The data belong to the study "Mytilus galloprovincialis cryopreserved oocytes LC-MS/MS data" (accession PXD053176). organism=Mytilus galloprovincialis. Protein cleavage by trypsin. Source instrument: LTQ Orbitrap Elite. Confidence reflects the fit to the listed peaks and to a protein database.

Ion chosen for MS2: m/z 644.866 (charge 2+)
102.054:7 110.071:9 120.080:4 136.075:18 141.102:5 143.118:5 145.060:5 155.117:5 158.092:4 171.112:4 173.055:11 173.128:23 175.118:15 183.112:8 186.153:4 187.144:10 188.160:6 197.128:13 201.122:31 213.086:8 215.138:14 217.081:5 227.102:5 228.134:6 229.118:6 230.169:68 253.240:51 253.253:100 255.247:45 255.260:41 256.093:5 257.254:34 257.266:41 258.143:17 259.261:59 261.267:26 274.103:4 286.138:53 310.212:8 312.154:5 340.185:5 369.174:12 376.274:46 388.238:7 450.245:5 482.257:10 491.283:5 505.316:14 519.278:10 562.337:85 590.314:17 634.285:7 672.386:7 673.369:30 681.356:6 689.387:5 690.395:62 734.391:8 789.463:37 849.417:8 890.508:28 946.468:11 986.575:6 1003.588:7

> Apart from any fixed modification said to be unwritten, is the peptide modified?
Yes. Modification list: a TMT 6/10/11-plex tag on K10.

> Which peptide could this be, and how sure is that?
DGILTVQGEK[+229.1629] (0.99)

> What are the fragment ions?
562.337 is y3, 230.169 is tag ion, 690.395 is y4, 286.138 is b3, 376.274 is y1, 789.463 is y5, 673.369 is y4-NH3, 890.508 is y6, 258.143 is a3, 505.316 is y2, 173.055 is b2, 482.257 is b5-H2O, 672.386 is y4-H2O, 102.054 is imm E, 1003.588 is y7, 986.575 is y7-NH3, 145.060 is a2

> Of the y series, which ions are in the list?
y1, y2, y3, y4, y5, y6 and y7.

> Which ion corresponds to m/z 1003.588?
m/z 1003.588 is y7: the last 7 residues (LTVQGEK), charge 1+.

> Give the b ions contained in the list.
b2 and b3.